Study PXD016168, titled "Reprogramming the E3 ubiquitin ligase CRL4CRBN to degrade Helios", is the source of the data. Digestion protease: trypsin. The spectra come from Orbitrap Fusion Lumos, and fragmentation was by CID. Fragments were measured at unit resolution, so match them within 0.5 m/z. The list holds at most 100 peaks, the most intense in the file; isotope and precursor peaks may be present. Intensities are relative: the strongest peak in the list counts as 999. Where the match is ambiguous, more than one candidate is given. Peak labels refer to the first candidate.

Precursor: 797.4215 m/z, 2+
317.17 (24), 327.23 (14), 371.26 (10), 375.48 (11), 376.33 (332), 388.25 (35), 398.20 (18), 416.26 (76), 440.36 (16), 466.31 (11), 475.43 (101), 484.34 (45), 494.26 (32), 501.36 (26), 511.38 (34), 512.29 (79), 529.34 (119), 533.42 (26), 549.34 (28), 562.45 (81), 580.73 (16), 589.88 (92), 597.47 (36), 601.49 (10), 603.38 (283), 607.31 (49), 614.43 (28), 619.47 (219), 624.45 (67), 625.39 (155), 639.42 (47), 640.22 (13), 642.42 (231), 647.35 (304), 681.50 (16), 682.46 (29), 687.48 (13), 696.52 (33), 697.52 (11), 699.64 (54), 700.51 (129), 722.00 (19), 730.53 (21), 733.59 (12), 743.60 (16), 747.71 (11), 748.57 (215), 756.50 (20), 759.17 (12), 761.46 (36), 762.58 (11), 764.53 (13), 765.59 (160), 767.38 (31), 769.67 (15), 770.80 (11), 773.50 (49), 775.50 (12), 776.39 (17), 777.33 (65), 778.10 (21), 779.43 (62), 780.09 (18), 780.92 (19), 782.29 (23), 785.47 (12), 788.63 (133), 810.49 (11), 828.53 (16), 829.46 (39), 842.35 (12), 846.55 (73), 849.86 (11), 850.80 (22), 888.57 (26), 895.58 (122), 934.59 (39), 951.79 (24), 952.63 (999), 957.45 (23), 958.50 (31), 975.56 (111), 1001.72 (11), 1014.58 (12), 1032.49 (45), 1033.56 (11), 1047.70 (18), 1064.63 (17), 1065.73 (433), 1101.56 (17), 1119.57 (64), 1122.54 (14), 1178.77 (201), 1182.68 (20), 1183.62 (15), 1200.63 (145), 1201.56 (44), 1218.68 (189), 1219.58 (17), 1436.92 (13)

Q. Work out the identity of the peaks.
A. 317.17 -> b3; 376.33 -> y1; 388.25 -> a4; 416.26 -> b4; 475.43 -> y2; 501.36 -> a5; 511.38 -> b5-H2O; 512.29 -> b5-NH3; 529.34 -> b5; 533.42 -> y8++; 562.45 -> y3; 589.88 -> y9++; 614.43 -> a6; 619.47 -> y4; 624.45 -> b6-H2O; 625.39 -> b6-NH3; 639.42 -> y10++; 642.42 -> b6; 682.46 -> b7-NH3; 696.52 -> y11++; 730.53 -> y5-H2O; 748.57 -> y5; 788.63 -> parent-H2O++; 829.46 -> b8-NH3; 846.55 -> b8; 895.58 -> y6; 934.59 -> y7-H2O; 952.63 -> y7; 957.45 -> b9-H2O; 958.50 -> b9-NH3; 975.56 -> b9; 1032.49 -> b10; 1033.56 -> b10 iso1; 1065.73 -> y8; 1119.57 -> b11; 1178.77 -> y9; 1200.63 -> b12-H2O; 1218.68 -> b12; 1219.58 -> b12 iso1

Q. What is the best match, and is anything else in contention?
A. SDNVLLGM[Oxidation]EGSVK[TMT6plex]
Chance of being right: 0.99
Other possibilities: nothing close

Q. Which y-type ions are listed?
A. y1, y2, y3, y4, y5, y6, y7, y8, y9, y10 and y11.

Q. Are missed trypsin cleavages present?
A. Zero missed sites.

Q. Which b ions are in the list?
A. b3, b4, b5, b6, b8, b9, b10, b11 and b12.

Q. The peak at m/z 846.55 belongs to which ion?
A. The peak at m/z 846.55 belongs to b8, i.e. the first 8 residues (SDNVLLGM), charge 1+.